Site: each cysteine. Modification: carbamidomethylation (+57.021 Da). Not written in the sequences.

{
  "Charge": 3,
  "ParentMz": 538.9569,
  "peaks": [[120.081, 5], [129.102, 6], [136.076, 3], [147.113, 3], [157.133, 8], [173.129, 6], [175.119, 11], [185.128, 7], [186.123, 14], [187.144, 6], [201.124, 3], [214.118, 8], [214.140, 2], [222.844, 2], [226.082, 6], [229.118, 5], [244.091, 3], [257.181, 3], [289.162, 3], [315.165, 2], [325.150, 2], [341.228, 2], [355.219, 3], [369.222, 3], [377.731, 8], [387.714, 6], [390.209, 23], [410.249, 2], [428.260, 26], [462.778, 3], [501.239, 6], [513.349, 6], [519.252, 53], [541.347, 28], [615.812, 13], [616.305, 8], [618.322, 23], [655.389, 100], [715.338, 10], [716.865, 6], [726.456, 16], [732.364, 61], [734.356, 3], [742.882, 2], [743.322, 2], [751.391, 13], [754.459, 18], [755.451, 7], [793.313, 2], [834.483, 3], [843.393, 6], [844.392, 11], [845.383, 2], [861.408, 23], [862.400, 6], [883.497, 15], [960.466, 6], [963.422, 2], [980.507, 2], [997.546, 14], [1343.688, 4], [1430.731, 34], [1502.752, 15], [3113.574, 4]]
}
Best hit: RLASINVENVETNR
ID confidence: very strong
Modified residues: none
Elemental formula: C66H115N23O24
Calculated monoisotopic mass: 1613.8485 Da
Mass error: +0.2 ppm
Residues whose order the peaks leave open: R1-A3
Identified fragments:
mz,ion
157.133,int LA-CO
173.129,int SI-CO
175.119,y1
185.128,int LA
186.123,int NV-CO
201.124,int SI
214.118,int NV
226.082,int EN-H2O
229.118,int VE
244.091,int EN
289.162,y2
315.165,int SIN
341.228,b3
369.222,b7-NH3^2
377.731,b7^2
390.209,y3
410.249,b4-H2O
428.260,b4
501.239,y4-H2O
513.349,a5
519.252,y4
541.347,b5
618.322,y5
655.389,b6
715.338,y6-NH3
732.364,y6
754.459,b7
843.393,y7-H2O
844.392,y7-NH3
861.408,y7
883.497,b8
960.466,y8
980.507,b9-NH3
997.546,b9

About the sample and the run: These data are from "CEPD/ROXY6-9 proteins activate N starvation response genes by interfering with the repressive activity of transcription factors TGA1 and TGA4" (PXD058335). Sample origin: Arabidopsis thaliana. Sample details: strain: Col-0; material: root; treatment: biotin 150 µM, 1 h; extract: streptavidin pull-down of biotinylated proteins. Proteolytic enzyme: trypsin. The instrument used was Q Exactive HF. Where isotope peaks gave a fragment's charge, it was converted to its singly charged m/z.